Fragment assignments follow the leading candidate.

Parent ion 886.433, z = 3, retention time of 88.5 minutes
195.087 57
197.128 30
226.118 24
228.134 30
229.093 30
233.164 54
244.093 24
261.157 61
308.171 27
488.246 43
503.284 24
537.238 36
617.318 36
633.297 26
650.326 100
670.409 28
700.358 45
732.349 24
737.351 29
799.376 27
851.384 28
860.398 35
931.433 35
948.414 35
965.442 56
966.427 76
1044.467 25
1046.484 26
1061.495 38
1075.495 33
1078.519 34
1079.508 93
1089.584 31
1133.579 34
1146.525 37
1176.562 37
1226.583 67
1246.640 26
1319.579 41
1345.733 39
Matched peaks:
m/z 195.087: b2+
m/z 228.134: int NI
m/z 229.093: int NN
m/z 244.093: int EN
m/z 261.157: y2+
m/z 308.171: b3+
m/z 503.284: y4+
m/z 537.238: b5+
m/z 617.318: y5+
m/z 633.297: b6-NH3+
m/z 650.326: b6+
m/z 737.351: b7+
m/z 851.384: b8+
m/z 860.398: y7+
m/z 931.433: y8+
m/z 948.414: b9-H2O+
m/z 966.427: b9+
m/z 1061.495: b10-H2O+
m/z 1079.508: b10+
m/z 1146.525: y10+
m/z 1226.583: b11+
Proposed sequence: GHLDNISNN(deam)LFLTATNAENNELNK
Conf.: more likely than not, 80%
Competing matches: GHLDNISN(deam)NLFLTATNAENNELNK, less likely, 10%
The site of the modification is ambiguous.
Neutral mass: 2656.277 Da

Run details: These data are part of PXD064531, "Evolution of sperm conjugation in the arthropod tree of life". Sample details: organism: Cuerna striata; material: spermatostyles (pooled from several males); extract: SDS-PAGE gel slice, in-gel tryptic digest; fraction: gel slice 2. Proteolytic enzyme: trypsin. Instrument used: Orbitrap Fusion Lumos.